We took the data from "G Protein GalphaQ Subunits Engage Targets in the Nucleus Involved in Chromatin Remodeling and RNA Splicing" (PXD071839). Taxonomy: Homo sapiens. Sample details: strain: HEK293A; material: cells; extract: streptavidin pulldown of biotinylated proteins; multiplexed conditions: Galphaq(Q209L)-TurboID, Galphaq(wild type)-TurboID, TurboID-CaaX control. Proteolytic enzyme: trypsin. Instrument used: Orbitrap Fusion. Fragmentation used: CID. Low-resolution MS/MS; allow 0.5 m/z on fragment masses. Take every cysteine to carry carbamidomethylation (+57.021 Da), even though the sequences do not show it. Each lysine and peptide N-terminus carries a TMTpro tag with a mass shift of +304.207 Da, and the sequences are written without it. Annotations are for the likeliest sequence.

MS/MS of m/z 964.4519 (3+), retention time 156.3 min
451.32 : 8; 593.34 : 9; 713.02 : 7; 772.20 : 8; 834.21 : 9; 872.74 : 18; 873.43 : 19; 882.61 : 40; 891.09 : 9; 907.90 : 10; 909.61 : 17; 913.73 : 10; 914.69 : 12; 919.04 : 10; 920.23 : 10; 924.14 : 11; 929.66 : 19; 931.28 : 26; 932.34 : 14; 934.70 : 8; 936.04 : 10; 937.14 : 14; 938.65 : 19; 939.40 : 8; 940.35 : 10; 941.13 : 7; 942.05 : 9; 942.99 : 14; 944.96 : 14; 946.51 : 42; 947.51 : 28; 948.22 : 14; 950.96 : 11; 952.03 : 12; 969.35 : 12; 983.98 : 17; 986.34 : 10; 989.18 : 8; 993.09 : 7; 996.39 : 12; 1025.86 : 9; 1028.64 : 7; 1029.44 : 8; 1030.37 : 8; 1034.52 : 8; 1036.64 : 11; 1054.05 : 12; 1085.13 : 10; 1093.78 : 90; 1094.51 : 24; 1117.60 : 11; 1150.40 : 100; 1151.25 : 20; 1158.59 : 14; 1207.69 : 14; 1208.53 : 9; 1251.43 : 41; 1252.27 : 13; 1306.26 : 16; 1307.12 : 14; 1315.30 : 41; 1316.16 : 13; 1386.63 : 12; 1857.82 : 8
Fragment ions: {"y5": 593.34, "y9": 1034.52, "b6": 1029.44, "b7": 1158.59, "b9": 1386.63, "b12^2": 872.74, "b13": 1857.82, "b13^2": 929.66, "b16^2": 1093.78, "b17^2": 1150.40, "b18^2": 1207.69, "b19^2": 1251.43, "b20^2": 1315.30, "b5-H2O": 882.61, "b20-H2O^2": 1306.26}
Peptide: YTDDTEEDLDNEISQLIDSQPF
Confidence: probable
Modifications: only the fixed ones
Molecular formula: C118[13C]7H188N26[15N]2O50
Monoisotopic mass: 2890.3205 Da
Explained intensity: 41%
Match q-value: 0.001
Protein match: PDZ domain-containing protein 8 (PDZD8, Q8NEN9)
Protein positions: 1119-1140
Species: Homo sapiens
Specificity: one end was not made by the enzyme
Residues the ladder does not order: Y1-E6, D8-L9, D10-E12, S14-L16, P21-F22